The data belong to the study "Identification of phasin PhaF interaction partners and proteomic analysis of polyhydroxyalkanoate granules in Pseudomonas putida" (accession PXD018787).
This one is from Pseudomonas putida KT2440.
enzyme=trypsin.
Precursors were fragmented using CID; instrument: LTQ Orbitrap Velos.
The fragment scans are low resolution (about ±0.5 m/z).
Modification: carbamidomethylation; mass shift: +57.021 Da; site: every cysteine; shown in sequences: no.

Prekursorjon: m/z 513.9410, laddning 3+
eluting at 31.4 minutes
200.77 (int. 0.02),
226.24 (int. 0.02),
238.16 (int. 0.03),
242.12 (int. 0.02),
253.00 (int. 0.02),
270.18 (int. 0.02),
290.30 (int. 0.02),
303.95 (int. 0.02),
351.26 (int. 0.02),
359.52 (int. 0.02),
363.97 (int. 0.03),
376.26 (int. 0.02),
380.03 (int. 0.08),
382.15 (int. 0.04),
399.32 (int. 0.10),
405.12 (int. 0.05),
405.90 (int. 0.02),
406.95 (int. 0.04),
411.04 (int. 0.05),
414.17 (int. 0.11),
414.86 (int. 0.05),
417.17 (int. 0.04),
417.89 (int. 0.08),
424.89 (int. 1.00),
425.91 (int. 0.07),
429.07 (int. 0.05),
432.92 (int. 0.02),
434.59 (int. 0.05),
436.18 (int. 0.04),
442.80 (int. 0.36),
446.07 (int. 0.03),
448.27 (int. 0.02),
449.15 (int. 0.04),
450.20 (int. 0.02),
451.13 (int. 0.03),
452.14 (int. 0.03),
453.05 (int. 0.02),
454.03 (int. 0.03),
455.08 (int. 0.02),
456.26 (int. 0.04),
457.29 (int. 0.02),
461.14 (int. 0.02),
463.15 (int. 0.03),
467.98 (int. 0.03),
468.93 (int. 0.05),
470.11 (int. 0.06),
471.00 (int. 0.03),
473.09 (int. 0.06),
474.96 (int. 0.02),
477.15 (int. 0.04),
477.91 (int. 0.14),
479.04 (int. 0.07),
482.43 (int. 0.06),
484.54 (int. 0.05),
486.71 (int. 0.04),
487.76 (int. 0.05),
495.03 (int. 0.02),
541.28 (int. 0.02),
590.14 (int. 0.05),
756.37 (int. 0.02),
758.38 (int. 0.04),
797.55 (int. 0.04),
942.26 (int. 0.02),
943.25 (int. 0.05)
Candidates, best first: {"QAKPGEFRSNLHR": "50%"}
Precursor neutral mass: 1538.801 Da
Matched peaks: 399.32 [y10-17^3 or y10-18^3], 424.89 [y3 or b4]